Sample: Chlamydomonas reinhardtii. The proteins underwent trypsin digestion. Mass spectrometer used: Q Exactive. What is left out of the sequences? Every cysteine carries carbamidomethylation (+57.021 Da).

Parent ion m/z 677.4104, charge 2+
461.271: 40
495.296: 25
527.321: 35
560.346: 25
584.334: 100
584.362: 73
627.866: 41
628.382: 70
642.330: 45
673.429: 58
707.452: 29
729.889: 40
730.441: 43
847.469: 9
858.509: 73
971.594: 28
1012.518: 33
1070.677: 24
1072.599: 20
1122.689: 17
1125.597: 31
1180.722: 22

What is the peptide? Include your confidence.
VSPVLQGLVKEGK
Match probability: 0.99
Other candidates: none

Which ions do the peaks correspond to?
461.271 -> y4; 495.296 -> internal PVLQG; 527.321 -> y10-NH3++; 560.346 -> y5; 584.362 -> y11++; 627.866 -> y12++; 673.429 -> y6; 730.441 -> y7; 858.509 -> y8; 971.594 -> y9; 1070.677 -> y10

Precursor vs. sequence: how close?
m/z (calc) = 677.4087; error = +2.6 ppm.

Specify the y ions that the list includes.
y4, y5, y6, y7, y8, y9, y10, y11 and y12.

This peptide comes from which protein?
Carbonic anhydrase (beta-CA2, Q39590), residues 236 to 248 (other genes whose proteins hold it: 3).

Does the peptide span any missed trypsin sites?
1 altogether: after K10.